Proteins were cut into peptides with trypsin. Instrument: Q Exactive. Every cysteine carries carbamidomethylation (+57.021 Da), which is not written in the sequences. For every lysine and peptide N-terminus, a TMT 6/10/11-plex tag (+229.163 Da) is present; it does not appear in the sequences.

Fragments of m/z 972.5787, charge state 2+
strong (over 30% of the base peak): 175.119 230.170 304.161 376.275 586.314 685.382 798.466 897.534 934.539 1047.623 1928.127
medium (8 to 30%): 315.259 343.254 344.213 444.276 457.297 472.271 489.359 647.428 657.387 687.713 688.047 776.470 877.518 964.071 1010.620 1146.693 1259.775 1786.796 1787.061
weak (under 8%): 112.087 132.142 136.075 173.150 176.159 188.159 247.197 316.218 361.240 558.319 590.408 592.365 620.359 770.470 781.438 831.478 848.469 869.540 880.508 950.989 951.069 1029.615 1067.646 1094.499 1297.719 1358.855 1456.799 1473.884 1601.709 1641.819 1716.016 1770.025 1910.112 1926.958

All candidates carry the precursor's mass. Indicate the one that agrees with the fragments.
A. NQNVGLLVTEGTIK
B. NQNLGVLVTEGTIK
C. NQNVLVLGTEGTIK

C, NQNVLVLGTEGTIK.

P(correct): 99%
Marked peaks:
tag ion	230.170
a1	316.218
b1	344.213
y1	376.275
a2	444.276
b2	472.271
y2	489.359
a3	558.319
b3	586.314
y3	590.408
y4	647.428
a4	657.387
b4	685.382
a5	770.470
y5	776.470
b5-NH3	781.438
b5	798.466
a6	869.540
y6	877.518
b6-NH3	880.508
b6	897.534
y7	934.539
precursor-NH3++	964.071
b7	1010.620
y8-H2O	1029.615
y8	1047.623
b8	1067.646
y9	1146.693
y10	1259.775
b10	1297.719
y11	1358.855